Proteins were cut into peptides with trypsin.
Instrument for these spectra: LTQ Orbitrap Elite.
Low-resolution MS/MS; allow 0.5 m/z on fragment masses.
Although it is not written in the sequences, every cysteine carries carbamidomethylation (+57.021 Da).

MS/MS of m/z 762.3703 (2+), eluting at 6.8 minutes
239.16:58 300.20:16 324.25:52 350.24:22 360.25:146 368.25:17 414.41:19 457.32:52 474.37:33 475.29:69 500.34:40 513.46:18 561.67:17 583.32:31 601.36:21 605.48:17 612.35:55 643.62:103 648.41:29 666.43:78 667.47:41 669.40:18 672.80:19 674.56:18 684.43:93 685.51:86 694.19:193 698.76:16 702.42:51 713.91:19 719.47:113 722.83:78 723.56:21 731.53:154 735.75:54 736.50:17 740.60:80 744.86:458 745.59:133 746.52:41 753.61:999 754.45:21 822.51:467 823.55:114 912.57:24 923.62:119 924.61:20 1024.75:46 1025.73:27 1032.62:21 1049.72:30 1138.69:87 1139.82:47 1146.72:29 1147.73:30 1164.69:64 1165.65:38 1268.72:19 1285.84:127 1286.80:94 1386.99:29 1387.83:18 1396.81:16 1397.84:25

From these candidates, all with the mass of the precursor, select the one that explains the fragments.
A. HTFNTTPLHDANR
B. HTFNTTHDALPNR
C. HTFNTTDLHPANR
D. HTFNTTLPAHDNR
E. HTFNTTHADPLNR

HTFNTTPLHDANR, option A. b and y ions matched: 18 for A, 15 for B, 15 for C, 14 for D and 16 for E.

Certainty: confident, 99%
Matched peaks: y3 (360.25) | y4 (475.29) | y5 (612.35) | y7 (822.51) | y8 (923.62) | y9 (1024.75) | y10 (1138.69) | y11 (1285.84) | y11^2 (643.62) | y12^2 (694.19) | b2 (239.16) | b4 (500.34) | b5 (601.36) | b6 (702.42) | b8 (912.57) | b9 (1049.72) | b10 (1164.69) | y4-H2O (457.32) | b3-H2O (368.25) | b5-H2O (583.32) | b6-H2O (684.43) | b9-NH3 (1032.62) | b10-H2O (1146.72) | b10-NH3 (1147.73) | precursor-H2O^2 (753.61) | y7+i (823.55) | y8+i (924.61) | y9+i (1025.73) | y10+i (1139.82) | b10+i (1165.65) | y11+i (1286.80)